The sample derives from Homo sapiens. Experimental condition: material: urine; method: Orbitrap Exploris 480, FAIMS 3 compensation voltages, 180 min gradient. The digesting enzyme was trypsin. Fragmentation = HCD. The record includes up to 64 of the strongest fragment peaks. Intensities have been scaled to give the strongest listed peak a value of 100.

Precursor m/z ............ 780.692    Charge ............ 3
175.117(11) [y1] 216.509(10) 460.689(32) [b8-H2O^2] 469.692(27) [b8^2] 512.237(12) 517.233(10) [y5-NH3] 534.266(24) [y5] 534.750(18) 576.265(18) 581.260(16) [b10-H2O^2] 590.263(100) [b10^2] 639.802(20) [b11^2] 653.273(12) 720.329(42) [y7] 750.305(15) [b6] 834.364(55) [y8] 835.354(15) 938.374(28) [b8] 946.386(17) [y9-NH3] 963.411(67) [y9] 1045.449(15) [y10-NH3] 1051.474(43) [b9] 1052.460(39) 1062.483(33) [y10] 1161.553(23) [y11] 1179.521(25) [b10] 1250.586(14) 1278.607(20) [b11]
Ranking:
  C(+39.99)PHTRDSTIQVVENGESSQGR (0.65)
Observed mass: 2339.054 Da